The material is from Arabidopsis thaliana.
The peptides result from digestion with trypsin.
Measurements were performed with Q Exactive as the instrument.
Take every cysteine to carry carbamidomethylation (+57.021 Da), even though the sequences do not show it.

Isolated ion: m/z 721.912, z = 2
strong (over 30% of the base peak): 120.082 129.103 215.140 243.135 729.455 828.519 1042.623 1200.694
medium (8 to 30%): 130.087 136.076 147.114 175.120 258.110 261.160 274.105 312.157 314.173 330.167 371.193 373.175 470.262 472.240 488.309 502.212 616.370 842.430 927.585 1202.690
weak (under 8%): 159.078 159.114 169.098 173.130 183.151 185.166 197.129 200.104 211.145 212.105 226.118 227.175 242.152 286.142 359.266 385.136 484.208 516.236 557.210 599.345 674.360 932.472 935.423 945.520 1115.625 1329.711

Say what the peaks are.
129.103 y1-H2O | 130.087 y1-NH3 | 147.114 y1 | 159.078 int. SA | 215.140 a2 | 242.152 int. IQ | 243.135 b2 | 258.110 int. QE | 274.105 int. SAD | 286.142 int. ADV | 312.157 b3-H2O | 314.173 int. DVV | 330.167 b3 | 359.266 y3 | 371.193 int. IQE | 373.175 int. SADV | 470.262 int. VIQE | 488.309 y4 | 516.236 b5 | 599.345 y5-NH3 | 616.370 y5 | 729.455 y6 | 828.519 y7 | 927.585 y8 | 1042.623 y9 | 1200.694 y11 | 1329.711 y12

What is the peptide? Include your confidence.
IESADVVIQEIVK
Probability: 0.99

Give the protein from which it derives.
Uncharacterized protein T5M16.14 (T5M16.14, Q9CAQ1), residues 193 to 205 (not unique: other genes encoding it, 4).

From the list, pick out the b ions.
b2, b3 and b5.

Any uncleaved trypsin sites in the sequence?
None present.

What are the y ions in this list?
y1, y3, y4, y5, y6, y7, y8, y9, y11 and y12.